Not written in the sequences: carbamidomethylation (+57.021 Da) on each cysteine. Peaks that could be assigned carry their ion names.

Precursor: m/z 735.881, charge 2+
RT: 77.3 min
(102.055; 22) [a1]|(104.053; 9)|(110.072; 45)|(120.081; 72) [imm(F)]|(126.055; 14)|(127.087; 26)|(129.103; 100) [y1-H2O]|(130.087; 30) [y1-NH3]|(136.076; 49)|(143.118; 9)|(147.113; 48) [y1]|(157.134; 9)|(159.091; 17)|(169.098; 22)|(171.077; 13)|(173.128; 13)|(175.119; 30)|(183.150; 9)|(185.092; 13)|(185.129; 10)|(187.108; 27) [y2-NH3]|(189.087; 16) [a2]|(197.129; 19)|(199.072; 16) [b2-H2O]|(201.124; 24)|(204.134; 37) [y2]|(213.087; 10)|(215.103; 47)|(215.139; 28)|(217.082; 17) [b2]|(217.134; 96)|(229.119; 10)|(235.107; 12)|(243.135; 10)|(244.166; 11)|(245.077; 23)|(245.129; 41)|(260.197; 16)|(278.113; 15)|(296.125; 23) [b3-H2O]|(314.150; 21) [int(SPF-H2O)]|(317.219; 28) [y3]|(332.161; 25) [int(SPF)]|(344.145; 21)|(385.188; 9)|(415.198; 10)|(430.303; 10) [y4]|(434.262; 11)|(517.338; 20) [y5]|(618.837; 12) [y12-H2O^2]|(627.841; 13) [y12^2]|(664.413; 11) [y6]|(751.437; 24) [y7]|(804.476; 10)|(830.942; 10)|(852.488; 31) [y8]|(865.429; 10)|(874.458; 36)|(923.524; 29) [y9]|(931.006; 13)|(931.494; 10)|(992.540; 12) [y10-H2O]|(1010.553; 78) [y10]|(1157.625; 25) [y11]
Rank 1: ESPFSATSFSLLGK
Reliability: 99%
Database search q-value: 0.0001 | Source protein: Exportin-1 (DPMN_071396, A0A9D4BW74) | Residues: 378-391 | Organism: Dreissena polymorpha | Neutral mass: 1469.747 Da | Residues the ladder does not order: E1-S2

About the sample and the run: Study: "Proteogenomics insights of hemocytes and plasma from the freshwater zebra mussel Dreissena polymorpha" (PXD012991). The sample derives from Dreissena polymorpha. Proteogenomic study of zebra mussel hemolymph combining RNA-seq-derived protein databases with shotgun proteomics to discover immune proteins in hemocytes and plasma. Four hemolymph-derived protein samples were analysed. Cleavage enzyme: trypsin. Which instrument? Q Exactive.